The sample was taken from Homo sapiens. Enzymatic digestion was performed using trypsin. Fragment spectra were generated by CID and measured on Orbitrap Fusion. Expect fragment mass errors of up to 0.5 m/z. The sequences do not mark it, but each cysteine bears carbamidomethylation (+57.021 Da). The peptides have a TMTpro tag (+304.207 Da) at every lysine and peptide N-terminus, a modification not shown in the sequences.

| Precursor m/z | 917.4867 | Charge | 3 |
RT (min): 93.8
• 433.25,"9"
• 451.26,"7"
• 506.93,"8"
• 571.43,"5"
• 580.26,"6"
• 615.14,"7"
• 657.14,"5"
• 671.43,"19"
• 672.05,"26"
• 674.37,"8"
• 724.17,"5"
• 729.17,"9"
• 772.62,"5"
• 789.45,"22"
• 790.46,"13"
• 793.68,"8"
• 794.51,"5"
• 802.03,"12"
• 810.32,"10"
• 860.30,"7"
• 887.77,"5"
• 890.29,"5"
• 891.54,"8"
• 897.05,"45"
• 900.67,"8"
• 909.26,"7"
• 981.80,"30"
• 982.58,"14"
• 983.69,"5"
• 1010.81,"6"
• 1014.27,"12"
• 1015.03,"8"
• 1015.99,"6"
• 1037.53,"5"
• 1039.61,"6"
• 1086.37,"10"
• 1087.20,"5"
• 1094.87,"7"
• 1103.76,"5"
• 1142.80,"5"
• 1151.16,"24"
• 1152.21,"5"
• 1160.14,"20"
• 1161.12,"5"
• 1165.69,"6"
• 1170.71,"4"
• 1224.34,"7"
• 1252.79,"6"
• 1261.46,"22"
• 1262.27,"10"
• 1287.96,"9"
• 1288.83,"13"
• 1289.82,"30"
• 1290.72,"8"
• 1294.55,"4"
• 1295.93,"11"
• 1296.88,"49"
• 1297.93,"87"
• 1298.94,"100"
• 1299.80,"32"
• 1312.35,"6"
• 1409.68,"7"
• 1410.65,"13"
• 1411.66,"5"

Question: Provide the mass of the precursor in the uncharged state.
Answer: (m/z − 1.00728) × 3 = 2749.438 Da.

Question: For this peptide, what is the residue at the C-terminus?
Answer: Lysine [K].

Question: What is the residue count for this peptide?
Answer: Peptide length = 15 residues.

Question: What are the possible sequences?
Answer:
- QLQDSCEEDLSEKEK, 0.99

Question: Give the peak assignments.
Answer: 451.26: y1 | 580.26: y2 | 506.93: y3 2+ | 571.43: y4 2+ | 671.43: y6 2+ | 729.17: y7 2+ | 793.68: y8 2+ | 981.80: y11 2+ | 433.25: b1 | 674.37: b3 | 789.45: b4 | 1165.69: b7 | 1294.55: b8 | 1409.68: b9 | 1086.37: b13 2+ | 790.46: b4 isotope